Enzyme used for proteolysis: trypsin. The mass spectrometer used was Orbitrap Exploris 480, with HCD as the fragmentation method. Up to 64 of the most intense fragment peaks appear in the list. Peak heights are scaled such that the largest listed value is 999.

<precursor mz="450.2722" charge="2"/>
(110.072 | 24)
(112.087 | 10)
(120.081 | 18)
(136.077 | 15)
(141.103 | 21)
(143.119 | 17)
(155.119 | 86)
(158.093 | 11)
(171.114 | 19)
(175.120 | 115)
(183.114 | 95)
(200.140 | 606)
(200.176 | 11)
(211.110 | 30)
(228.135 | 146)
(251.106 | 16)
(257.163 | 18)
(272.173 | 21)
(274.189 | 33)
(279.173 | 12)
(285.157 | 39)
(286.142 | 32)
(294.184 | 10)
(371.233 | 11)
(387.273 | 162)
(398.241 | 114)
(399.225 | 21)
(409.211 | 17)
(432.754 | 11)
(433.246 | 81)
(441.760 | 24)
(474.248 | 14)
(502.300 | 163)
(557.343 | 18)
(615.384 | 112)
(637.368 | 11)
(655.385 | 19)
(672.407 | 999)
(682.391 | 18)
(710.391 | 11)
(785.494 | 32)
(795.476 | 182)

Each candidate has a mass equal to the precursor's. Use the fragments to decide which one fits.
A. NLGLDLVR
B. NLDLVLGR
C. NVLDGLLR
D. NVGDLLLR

Answer A: NLGLDLVR. b and y ions matched: 10 for A, 4 for B, 2 for C and 2 for D.

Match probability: 0.99
Ions assigned: 112.087: immonium R-NH3; 143.119: int. LG-CO; 158.093: y1-NH3; 171.114: int. LG; 175.120: y1; 200.140: a2; 211.110: b2-NH3; 228.135: b2; 257.163: a3; 274.189: y2; 285.157: b3; 286.142: int. GLD; 387.273: y3; 398.241: b4; 399.225: int. LGLD; 441.760: prec-NH3^2; 502.300: y4; 615.384: y5; 655.385: y6-NH3; 672.407: y6; 785.494: y7